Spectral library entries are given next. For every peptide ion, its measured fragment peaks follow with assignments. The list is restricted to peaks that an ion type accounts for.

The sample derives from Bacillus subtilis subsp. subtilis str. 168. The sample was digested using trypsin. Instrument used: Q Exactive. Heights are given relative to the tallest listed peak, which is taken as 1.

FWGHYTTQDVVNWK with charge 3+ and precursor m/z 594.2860
> 101.072 0.08 "immonium Q",
> 110.072 0.14 "immonium H",
> 120.081 1.00 "immonium F",
> 129.103 0.20 "y1-H2O",
> 130.087 0.09 "y1-NH3",
> 136.076 0.77 "immonium Y",
> 147.113 0.16 "y1",
> 159.092 0.26 "immonium W",
> 167.094 0.06 "int. GH-CO",
> 171.150 0.36 "int. VV-CO",
> 187.108 0.05 "int. DV-CO",
> 195.089 0.16 "int. GH",
> 199.145 0.25 "int. VV",
> 214.120 0.06 "int. VN",
> 215.103 0.05 "int. DV",
> 273.135 0.07 "int. HY-CO",
> 301.130 0.05 "int. HY",
> 306.160 0.15 "a2",
> 333.192 0.20 "y2",
> 334.155 0.04 "b2",
> 358.151 0.09 "int. GHY",
> 381.170 0.07 "int. WGH",
> 430.211 0.06 "y3-NH3",
> 447.236 0.18 "y3",
> 459.201 0.04 "int. GHYT",
> 528.237 0.05 "b4",
> 546.305 0.16 "y4",
> 645.379 0.07 "y5",
> 663.304 0.05 "a5",
> 691.296 0.04 "b5",
> 760.403 0.24 "y6",
> 871.432 0.05 "y7-NH3",
> 989.508 0.20 "y8"
Confidence in the match: confident, 99%

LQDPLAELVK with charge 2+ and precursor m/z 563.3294
> 129.102 0.16 "y1-H2O",
> 130.087 0.19 "y1-NH3",
> 147.113 0.26 "y1",
> 183.149 0.14 "int. PL-CO",
> 211.144 0.08 "int. PL",
> 225.123 0.35 "b2-NH3",
> 242.150 0.53 "b2",
> 244.092 0.32 "int. QD",
> 246.182 0.05 "y2",
> 282.184 0.10 "int. PLA",
> 326.170 0.07 "int. DPL",
> 340.151 0.06 "b3-NH3",
> 357.177 0.18 "b3",
> 359.264 0.14 "y3",
> 385.240 0.06 "y7++",
> 411.225 0.16 "int. PLAE",
> 488.311 0.06 "y4",
> 524.310 0.20 "int. PLAEL",
> 559.349 0.16 "y5",
> 672.424 0.07 "y6",
> 769.483 1.00 "y7",
> 884.507 0.76 "y8",
> 995.534 0.10 "y9-NH3"
Confidence in the match: confident, 99%